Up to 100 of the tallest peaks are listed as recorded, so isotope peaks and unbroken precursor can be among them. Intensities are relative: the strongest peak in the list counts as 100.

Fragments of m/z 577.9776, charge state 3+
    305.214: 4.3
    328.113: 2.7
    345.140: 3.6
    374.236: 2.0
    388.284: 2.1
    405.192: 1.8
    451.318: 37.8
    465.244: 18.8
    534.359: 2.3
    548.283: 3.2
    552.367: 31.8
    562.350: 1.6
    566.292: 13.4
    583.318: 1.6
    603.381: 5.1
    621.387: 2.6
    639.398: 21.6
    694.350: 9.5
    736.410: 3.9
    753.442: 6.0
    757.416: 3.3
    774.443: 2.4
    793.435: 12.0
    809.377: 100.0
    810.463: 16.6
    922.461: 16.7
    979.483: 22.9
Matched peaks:
mz,ion
451.318,y1 +K(tmtpro)
552.367,y2 +T
639.398,y3 +S
753.442,y4 +N
810.463,y5 +G
465.244,b1 +(tmtpro)-C(cam)
566.292,b2 +T
694.350,b3 +Q
809.377,b4 +D
922.461,b5 +L
979.483,b6 +G
534.359,y2-H2O
621.387,y3-H2O
736.410,y4-NH3
793.435,y5-NH3
548.283,b2-H2O
345.140,int(TQD)
305.214,intact tag
Top hit: (tmtpro)-C(cam)TQDLGNSTK(tmtpro)
Probability: 99%
PTMs: a TMTpro tag on the N-terminus, carbamidomethylation on C1 and a TMTpro tag on K10; Molecular formula: C59[13C]14H124N16[15N]4O25S; Precursor error: -0.5 ppm; Share of listed intensity explained: 94%; Organism: Homo sapiens; Observed mass: 1730.911 Da; Order not shown by the fragments: none

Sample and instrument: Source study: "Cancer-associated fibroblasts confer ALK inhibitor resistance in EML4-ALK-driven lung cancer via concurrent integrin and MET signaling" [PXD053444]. Sample species: Homo sapiens. Sample conditions: run type: fraction series; extract: whole proteome (no phospho-enrichment); tmt channels: vehicle (DMSO) or ALK inhibitor (AL1), monoculture or coculture with fibroblasts, 4 replicates each; fraction: 12. Enzyme: trypsin. MS/MS acquired on Q Exactive.